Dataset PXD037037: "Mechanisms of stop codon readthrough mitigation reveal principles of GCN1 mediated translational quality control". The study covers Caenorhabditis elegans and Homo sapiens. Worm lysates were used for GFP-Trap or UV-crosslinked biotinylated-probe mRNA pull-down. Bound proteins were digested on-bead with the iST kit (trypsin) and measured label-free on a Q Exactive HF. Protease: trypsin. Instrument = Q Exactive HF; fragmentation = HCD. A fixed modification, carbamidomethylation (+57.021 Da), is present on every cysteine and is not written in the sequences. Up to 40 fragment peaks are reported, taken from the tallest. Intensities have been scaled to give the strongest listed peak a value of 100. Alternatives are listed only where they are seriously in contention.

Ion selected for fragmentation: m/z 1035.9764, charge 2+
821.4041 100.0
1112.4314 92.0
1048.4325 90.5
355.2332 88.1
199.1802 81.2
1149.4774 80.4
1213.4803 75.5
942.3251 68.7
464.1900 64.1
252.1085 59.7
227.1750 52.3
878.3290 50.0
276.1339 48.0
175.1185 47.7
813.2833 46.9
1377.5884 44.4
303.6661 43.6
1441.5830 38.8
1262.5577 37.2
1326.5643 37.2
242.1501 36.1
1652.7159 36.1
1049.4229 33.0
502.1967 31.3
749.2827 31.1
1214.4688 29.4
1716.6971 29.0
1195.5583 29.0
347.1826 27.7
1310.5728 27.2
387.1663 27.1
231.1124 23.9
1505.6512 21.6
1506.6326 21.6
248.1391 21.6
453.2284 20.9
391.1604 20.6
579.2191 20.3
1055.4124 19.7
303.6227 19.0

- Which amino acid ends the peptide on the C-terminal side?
  Arginine, written R.

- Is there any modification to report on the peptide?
  Yes, this peptide has oxidation on M13 and deamidation on Q15.

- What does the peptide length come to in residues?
  The peptide has 17 residues.

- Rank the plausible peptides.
  LLQFQDLTGIESM[+15.9949]DQ[+0.9840]CR (99%)

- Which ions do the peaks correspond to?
  1112.4314 y9; 1048.4325 y9-CH4SO; 355.2332 b3; 199.1802 a2; 1149.4774 y10-CH4SO; 1213.4803 y10; 942.3251 y7; 464.1900 y3; 227.1750 b2; 878.3290 y7-CH4SO; 276.1339 internal-QF; 175.1185 y1; 813.2833 y6; 1377.5884 y12-CH4SO; 1441.5830 y12; 1262.5577 y11-CH4SO; 1326.5643 y11; 242.1501 internal-LQ; 1652.7159 y14-CH4SO; 749.2827 y6-CH4SO; 1505.6512 y13-CH4SO; 248.1391 internal-QF-CO; 391.1604 internal-FQD; 579.2191 y4; 1055.4124 y8

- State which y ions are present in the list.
  y1, y3, y4, y6, y7, y8, y9, y10, y11 and y12.